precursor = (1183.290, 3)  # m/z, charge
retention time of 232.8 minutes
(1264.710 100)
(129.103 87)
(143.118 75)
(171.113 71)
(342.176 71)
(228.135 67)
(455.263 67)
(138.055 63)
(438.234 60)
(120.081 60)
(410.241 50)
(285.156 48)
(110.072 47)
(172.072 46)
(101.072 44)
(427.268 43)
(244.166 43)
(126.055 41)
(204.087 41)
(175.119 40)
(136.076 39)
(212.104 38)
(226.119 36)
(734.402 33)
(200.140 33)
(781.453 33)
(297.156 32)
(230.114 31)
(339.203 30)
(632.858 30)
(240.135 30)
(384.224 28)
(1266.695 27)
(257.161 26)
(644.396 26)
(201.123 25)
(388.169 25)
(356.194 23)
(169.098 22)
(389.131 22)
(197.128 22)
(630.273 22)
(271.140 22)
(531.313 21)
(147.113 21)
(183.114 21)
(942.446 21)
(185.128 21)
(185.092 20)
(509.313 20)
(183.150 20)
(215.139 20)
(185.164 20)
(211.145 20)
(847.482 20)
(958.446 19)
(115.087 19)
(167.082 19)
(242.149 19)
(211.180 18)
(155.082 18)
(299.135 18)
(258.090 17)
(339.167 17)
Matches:
1. AVGNIVTGDDIQTQVILN(deam)C(cam)SALPC(cam)LLHLLSSPK: weak
2. AVGNIVTGDDIQTQ(deam)VILNC(cam)SALPC(cam)LLHLLSSPK: very weak
3. AVGNIVTGDDIQ(deam)TQVILNC(cam)SALPC(cam)LLHLLSSPK: very weak
4. AVGNIVTGDDIQTQVILNC(cam)SALPC(cam)LLHLLSSPK via the M+1 peak: very weak
Measured neutral mass: 3546.848 Da
Assigned peaks, taking the likeliest candidate: imm(Q) (101.072); imm(H) (110.072); y1-H2O (129.103); a2 (143.118); y1 (147.113); b2 (171.113); a3 (200.140); b3 (228.135); y2 (244.166); internal VGN (271.140); internal GNI (285.156); b4 (342.176); internal VGNI (384.224); internal TGDD (389.131); a5 (427.268); b5-NH3 (438.234); b5 (455.263); y5 (531.313); y11(2+) (632.858); y6 (644.396); internal PC(cam)LLHL (734.402); y7 (781.453); b10 (942.446); y11 (1264.710)

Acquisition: This sample is of Homo sapiens origin. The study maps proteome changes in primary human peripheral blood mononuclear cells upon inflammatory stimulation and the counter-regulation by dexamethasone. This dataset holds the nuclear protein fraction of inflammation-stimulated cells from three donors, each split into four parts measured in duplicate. Experimental condition: material: peripheral blood mononuclear cells; treatment: inflammatory stimulation; extract: nuclear proteins; method: Q Exactive LC-MS/MS. Cleaved with trypsin. Fragmentation by HCD.